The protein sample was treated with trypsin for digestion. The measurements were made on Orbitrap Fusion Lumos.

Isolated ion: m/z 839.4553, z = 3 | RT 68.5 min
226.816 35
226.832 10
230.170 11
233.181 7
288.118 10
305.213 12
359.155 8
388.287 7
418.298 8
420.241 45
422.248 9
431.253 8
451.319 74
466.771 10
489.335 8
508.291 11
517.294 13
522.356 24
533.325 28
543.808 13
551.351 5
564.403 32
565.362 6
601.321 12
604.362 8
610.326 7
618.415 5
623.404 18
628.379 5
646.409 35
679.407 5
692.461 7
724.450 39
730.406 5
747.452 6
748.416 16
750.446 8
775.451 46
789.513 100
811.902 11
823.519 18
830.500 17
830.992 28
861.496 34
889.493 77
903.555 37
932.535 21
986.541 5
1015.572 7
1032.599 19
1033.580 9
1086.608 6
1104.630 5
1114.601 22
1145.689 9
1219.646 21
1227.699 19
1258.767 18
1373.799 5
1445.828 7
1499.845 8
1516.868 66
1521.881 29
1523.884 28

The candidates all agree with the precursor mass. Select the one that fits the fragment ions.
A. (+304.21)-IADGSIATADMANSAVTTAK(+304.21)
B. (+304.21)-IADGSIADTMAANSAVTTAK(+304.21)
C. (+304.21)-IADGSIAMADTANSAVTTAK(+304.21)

Candidate A: (+304.21)-IADGSIATADMANSAVTTAK(+304.21). Matching b and y ions: 14 for A, 11 for B and 11 for C.

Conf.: high, 99%
Marked peaks:
ion	m/z
TAD internal	288.118
intact tag	305.213
ATAD internal	359.155
b1	418.298
y1	451.319
b2	489.335
y2	522.356
b3	604.362
y3	623.404
y4	724.450
b5-H2O	730.406
b5	748.416
y5	823.519
b6	861.496
b7	932.535
b8-H2O	1015.572
b8	1033.580
b9-H2O	1086.608
b9	1104.630
b10	1219.646